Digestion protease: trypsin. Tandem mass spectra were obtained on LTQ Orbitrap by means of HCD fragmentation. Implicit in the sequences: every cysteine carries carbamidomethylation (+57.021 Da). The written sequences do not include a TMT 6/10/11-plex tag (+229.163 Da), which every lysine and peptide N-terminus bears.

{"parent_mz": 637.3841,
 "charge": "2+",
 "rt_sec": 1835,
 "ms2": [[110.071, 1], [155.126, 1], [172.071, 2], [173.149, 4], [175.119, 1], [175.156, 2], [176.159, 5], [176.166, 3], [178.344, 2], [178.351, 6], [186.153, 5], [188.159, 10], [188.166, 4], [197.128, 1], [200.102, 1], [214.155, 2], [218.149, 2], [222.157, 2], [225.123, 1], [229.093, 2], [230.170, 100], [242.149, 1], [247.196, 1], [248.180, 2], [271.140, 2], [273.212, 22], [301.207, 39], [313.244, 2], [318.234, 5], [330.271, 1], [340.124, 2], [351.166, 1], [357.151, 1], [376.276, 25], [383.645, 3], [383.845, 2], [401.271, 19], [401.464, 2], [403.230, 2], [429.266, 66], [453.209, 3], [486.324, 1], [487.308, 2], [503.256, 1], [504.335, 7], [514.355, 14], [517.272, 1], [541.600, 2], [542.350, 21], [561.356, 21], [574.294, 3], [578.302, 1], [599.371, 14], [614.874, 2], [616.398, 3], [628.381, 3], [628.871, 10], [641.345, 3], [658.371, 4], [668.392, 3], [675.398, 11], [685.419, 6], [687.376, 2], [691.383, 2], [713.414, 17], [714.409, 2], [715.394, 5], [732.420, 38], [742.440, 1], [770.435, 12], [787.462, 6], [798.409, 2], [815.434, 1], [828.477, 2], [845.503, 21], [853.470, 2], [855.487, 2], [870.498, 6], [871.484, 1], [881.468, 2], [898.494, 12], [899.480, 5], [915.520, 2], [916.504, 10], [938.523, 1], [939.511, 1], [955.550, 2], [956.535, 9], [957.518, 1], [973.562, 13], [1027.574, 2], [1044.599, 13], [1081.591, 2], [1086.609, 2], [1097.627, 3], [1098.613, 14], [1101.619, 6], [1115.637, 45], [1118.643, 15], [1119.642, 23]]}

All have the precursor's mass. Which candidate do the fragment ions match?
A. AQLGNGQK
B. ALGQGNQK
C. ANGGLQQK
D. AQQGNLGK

AQLGNGQK, candidate A. Ion matches (b and y): 14 for A, 8 for B, 6 for C and 6 for D.

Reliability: very high, 99%
Peak identities:
172.071	GN internal
214.155	QL-CO internal
229.093	GNG internal
230.170	tag ion
242.149	QL internal
273.212	a1
301.207	b1
357.151	GNGQ internal
376.276	y1
401.271	a2
429.266	b2
486.324	y2-H2O
487.308	y2-NH3
504.335	y2
514.355	a3
542.350	b3
561.356	y3
599.371	b4
628.381	p-H2O²⁺
628.871	p-NH3²⁺
658.371	y4-NH3
675.398	y4
685.419	a5
713.414	b5
715.394	y5-NH3
732.420	y5
742.440	a6
770.435	b6
828.477	y6-NH3
845.503	y6
870.498	a7
881.468	b7-NH3
898.494	b7
956.535	y7-NH3
973.562	y7